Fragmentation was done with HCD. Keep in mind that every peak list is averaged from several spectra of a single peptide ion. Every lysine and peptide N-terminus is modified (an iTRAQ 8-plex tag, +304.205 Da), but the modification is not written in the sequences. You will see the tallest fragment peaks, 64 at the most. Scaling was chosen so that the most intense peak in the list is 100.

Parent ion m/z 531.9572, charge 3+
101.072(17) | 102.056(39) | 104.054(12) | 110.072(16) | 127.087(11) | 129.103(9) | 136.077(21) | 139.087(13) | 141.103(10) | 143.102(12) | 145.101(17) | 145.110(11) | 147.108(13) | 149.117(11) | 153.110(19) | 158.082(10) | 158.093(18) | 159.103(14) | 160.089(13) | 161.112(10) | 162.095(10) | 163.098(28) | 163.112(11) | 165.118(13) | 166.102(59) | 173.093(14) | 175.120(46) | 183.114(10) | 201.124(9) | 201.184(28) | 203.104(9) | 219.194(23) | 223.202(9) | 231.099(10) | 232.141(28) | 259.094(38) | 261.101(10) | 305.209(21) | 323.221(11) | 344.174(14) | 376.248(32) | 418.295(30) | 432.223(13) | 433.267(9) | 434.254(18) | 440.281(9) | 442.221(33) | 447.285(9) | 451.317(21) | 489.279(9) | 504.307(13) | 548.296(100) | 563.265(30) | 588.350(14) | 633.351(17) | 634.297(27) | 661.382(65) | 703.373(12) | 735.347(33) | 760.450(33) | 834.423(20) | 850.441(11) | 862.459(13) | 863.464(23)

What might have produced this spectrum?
{"GADLVVTAMAEGR": "99%"}

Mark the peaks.
102.056: imm. E | 104.054: imm. M | 158.093: y1-NH3 | 175.120: y1 | 232.141: y2 | 305.209: cleaved tag | 432.223: y4 | 433.267: b2 | 548.296: b3 | 563.265: y5 | 634.297: y6 | 661.382: b4 | 735.347: y7 | 760.450: b5 | 834.423: y8

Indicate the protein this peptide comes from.
Putative oxidoreductase AegA (aegA, P37127), residues 629 to 641.

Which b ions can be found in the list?
b2, b3, b4 and b5.

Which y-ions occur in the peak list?
y1, y2, y4, y5, y6, y7 and y8.